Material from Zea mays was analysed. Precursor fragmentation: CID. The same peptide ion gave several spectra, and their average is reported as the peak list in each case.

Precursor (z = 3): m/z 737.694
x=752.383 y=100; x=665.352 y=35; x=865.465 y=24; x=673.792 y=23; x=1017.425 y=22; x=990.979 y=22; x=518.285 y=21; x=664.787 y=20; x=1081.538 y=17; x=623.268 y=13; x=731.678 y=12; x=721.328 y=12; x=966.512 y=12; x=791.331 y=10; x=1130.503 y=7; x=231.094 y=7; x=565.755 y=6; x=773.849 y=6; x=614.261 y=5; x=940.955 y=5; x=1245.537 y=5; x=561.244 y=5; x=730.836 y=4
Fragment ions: y4 (518.285) | y5 +F (665.352) | y6 +S (752.383) | y7 +L (865.465) | y8 +T (966.512) | y9 +D (1081.538) | y17^2 (990.979) | b2 +TE (231.094) | b7 (791.331) | b9 +PE (1017.425) | b10 +I (1130.503) | b10^2 (565.755) | b11 +D (1245.537) | b11^2 (623.268) | b12^2 +T (673.792) | b14^2 +LS (773.849) | b11-18^2 (614.261) | b12-18^2 (664.787) | b13-18^2 (721.328) | parent-18^3 (731.678)
Likeliest peptide: TETESKDPEIDTLSFTELR
Estimated confidence: 99%
PTMs: none | Formula: C94H151N23O38 | Monoisotopic mass: 2210.0590 Da | Share of listed intensity explained: 96% | Backbone bonds with an ion: 9 of 18